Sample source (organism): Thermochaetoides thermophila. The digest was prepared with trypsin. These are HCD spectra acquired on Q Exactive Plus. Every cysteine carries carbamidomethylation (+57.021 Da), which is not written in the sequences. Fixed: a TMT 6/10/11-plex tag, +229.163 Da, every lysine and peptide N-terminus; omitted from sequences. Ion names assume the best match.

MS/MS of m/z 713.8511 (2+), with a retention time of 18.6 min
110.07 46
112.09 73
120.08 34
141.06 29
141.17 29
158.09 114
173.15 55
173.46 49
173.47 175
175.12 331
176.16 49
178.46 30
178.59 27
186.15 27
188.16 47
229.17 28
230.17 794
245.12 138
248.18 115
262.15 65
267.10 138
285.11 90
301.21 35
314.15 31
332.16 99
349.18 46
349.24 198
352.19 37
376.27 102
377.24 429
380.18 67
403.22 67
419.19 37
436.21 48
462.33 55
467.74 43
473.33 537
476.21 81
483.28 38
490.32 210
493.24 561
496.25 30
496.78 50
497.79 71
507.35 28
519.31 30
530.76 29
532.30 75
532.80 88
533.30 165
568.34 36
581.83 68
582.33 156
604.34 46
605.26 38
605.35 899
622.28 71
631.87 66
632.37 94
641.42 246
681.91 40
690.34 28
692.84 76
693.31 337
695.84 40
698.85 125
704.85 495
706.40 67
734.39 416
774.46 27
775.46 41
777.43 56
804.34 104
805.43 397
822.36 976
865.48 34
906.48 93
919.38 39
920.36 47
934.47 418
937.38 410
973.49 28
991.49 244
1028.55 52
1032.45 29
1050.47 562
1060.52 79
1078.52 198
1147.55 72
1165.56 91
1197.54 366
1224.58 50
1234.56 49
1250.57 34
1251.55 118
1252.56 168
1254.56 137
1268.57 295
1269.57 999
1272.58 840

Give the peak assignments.
mz,ion
175.12,y1 +R
262.15,y2 +S
349.18,y3 +S
436.21,y4 +S
493.24,y5 +G
622.28,y6 +E
693.31,y7 +A
822.36,y8 +E
937.38,y9 +D
1050.47,y10 +L
377.24,b1 +F
490.32,b2 +L
605.35,b3 +D
734.39,b4 +E
805.43,b5 +A
934.47,b6 +E
991.49,b7 +G
1078.52,b8 +S
1165.56,b9 +S
158.09,y1-17
245.12,y2-17
332.16,y3-17
419.19,y4-17
476.21,y5-17
605.26,y6-17
804.34,y8-18
919.38,y9-18
920.36,y9-17
1032.45,y10-18
973.49,b7-18
1060.52,b8-18
1147.55,b9-18
349.24,a1
462.33,a2
777.43,a5
906.48,a6
704.85,precursor-18^2
112.09,Imm-R-17
120.08,Imm-F
230.17,cleaved tag

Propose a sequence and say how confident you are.
#1 FLDEAEGSSSR | secure

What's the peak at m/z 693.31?
Identity of m/z 693.31: y7 - the last 7 residues (AEGSSSR), charge 1+.

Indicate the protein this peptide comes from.
COP9 signalosome complex subunit 3 N-terminal helical repeats domain-containing protein (CTHT_0051750, G0SDH0, Chaetomium thermophilum), residues 402 to 412.

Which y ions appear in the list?
y1, y2, y3, y4, y5, y6, y7, y8, y9 and y10.

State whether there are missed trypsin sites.
It has none.